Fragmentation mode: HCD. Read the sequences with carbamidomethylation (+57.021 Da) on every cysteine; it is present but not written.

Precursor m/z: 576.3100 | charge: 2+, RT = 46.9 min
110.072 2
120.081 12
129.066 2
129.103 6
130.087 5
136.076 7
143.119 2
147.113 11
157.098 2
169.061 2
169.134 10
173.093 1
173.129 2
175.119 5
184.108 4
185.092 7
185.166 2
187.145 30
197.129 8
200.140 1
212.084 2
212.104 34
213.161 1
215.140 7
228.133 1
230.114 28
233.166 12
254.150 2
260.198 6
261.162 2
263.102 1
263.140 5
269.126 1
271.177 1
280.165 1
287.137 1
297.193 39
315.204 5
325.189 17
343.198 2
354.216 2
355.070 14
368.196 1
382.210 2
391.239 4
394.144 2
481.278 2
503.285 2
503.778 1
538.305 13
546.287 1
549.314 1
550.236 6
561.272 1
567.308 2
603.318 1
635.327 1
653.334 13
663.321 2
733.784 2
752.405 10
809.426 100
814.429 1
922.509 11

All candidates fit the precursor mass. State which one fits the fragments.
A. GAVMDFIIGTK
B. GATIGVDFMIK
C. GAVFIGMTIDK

Choose B, GATIGVDFMIK. Matching the b and y ions to the spectrum gives 3 for A, 11 for B and 3 for C.

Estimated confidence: very strong, 99%
Annotated peaks:
120.081: F immonium
129.066: b2+
129.103: y1-H2O+
130.087: y1-NH3+
147.113: y1+
157.098: internal GV
173.093: internal AT
187.145: internal TI-CO
197.129: internal TI-H2O
212.104: b3-H2O+
215.140: internal TI
230.114: b3+
260.198: y2+
263.102: internal DF
315.204: a4+
325.189: b4-H2O+
343.198: b4+
368.196: y6-NH3++
382.210: b5-H2O+
391.239: y3+
394.144: internal DFM
481.278: b6-H2O+
538.305: y4+
567.308: precursor-H2O++
635.327: y5-H2O+
653.334: y5+
752.405: y6+
809.426: y7+
922.509: y8+